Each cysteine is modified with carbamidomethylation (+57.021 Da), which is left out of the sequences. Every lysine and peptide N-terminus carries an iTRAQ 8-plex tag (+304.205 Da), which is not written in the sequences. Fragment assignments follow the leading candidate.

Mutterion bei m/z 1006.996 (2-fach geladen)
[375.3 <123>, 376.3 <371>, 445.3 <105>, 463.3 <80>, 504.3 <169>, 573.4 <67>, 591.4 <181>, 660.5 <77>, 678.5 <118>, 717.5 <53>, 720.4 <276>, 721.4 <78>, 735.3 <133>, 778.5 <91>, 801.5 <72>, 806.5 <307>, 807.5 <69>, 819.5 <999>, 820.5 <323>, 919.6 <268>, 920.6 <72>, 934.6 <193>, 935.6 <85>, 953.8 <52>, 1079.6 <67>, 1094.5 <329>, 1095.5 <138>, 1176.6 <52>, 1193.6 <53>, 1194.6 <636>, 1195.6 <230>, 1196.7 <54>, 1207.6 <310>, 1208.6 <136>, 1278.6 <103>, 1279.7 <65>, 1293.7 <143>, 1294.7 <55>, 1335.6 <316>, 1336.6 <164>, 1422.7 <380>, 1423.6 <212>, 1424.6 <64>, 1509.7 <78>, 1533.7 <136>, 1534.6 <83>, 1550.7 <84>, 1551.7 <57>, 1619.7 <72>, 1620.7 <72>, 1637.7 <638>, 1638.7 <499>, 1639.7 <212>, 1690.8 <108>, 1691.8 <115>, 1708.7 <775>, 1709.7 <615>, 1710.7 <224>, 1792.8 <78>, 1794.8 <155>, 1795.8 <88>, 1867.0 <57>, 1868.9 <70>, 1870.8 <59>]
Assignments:
375.3,y3
376.3,b1
445.3,b2-H2O
463.3,b2
504.3,y4
573.4,b3-H2O
591.4,b3
660.5,b4-H2O
678.5,b4
717.5,b5-H2O
720.4,y6
721.4,y6 iso1
735.3,b5
778.5,a6
801.5,y7-H2O
806.5,b6
807.5,b6 iso1
819.5,y7 or y15++
919.6,b7
920.6,b7 iso1
934.6,y8
935.6,y8 iso1
1079.6,b8
1094.5,y9
1095.5,y9 iso1
1176.6,b9-H2O
1194.6,b9
1195.6,b9 iso1
1207.6,y10
1208.6,y10 iso1
1278.6,y11
1279.7,y11 iso1
1293.7,b10
1294.7,b10 iso1
1335.6,y12
1336.6,y12 iso1
1422.7,y13
1423.6,y13 iso1
1509.7,b12
1533.7,y14-NH3
1534.6,y14-NH3 iso1
1550.7,y14
1551.7,y14 iso1
1619.7,y15-H2O
1620.7,y15-H2O iso1
1637.7,y15
Best hit: ASQSGALCDVSEELSR (99%)
Modified residues: only the fixed ones
Chemical formula: C74[13C]7H137N24[15N]O32S
Calculated mass: 2011.9787 Da
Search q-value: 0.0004
Precursor neutral mass: 2011.977 Da

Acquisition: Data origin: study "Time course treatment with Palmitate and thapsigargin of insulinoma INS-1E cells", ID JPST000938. The specimen is from Rattus rattus. Recorded for this sample: material: INS-1E insulinoma cells; strain: INS-1E. Peptides were produced with trypsin as the protease. Instrument used: LTQ Orbitrap Velos. Fragmentation used: CID. Expect fragment mass errors of up to 0.5 m/z.